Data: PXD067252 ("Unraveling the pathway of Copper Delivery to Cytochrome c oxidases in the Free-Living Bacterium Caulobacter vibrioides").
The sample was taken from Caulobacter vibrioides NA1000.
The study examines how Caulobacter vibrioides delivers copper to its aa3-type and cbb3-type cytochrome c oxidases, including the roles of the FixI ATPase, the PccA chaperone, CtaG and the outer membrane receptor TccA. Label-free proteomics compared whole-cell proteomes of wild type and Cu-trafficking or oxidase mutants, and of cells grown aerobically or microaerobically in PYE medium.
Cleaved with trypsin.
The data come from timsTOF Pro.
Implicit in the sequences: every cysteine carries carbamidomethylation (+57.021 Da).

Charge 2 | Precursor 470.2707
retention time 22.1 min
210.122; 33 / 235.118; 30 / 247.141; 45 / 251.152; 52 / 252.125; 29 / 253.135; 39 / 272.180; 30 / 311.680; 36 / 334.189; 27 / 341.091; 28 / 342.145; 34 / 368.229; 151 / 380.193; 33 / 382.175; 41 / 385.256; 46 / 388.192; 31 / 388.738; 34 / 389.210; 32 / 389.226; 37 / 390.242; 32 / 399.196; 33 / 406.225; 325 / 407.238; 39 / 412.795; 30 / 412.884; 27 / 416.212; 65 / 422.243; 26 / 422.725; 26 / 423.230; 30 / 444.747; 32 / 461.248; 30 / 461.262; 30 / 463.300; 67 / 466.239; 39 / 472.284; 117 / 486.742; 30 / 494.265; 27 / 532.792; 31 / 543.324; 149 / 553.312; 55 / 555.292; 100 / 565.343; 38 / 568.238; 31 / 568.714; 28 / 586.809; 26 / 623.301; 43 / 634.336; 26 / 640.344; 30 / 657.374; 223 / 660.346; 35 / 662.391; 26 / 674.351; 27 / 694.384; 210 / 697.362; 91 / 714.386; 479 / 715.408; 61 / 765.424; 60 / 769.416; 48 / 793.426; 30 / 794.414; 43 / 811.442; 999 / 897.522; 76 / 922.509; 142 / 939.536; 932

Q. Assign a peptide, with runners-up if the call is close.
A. KPGNASPLR (99%)

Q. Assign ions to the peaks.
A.
y3: 385.256
y4: 472.284
y5: 543.324
y6: 657.374
y7: 714.386
y8: 811.442
y8^2+: 406.225
b6: 555.292
b8: 765.424
y3-NH3: 368.229
y6-NH3: 640.344
y7-NH3: 697.362
y8-H2O: 793.426
y8-NH3: 794.414
b4-NH3: 380.193
b7-H2O: 634.336
parent-H2O^2+: 461.262
parent: 939.536

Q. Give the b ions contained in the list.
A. b6 and b8.

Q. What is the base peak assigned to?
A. You are looking at y8 at m/z 811.442, which corresponds to the last 8 residues (PGNASPLR), charge 1+.

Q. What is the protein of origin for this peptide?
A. Large ribosomal subunit protein uL2 (rplB, B8H4D7), residues 125 to 133.

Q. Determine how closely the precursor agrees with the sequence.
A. The theoretical value, m/z 470.2722, yields a relative error of -3.1 ppm.